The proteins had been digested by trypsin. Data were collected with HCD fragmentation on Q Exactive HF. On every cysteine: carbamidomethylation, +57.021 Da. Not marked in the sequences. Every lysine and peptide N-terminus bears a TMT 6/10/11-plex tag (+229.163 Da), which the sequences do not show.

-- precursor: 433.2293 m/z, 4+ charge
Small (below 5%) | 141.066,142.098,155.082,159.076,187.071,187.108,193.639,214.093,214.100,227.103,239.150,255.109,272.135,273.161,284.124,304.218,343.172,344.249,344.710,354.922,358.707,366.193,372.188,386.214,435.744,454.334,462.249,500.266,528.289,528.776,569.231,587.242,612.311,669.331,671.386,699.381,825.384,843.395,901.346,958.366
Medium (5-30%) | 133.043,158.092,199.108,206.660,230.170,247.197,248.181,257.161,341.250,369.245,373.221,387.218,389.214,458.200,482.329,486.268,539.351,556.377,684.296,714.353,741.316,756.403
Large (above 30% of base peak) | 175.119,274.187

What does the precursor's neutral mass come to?
In daltons, 1728.888, from (m/z − 1.00728) × 4.

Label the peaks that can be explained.
mz,ion
175.119,y1 +R
274.187,y2 +V
389.214,y3 +D
273.161,y4 2+ +R
366.193,y6 2+ +GE
193.639,b1 2+ +R
556.377,b3 +LG
358.707,b4 2+ +C
387.218,b5 2+ +G
435.744,b6 2+ +P
500.266,b7 2+ +E
528.776,b8 2+ +G
158.092,y1-NH3
257.161,y2-NH3
372.188,y3-NH3
528.289,y4-NH3
714.353,y6-NH3
843.395,y7-NH3
482.329,b2-NH3
539.351,b3-NH3
699.381,b4-NH3
756.403,b5-NH3
155.082,GP internal
159.076,EG-CO internal
187.071,EG internal
199.108,PE-CO internal
227.103,PE internal
272.135,RD internal
284.124,GPE internal
343.172,GER internal
458.200,GERD internal
684.296,PEGERD internal
133.043,imm. C(cam)
230.170,tag ion

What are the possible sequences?
RLGCGPEGERDVR
Assignment confidence: confident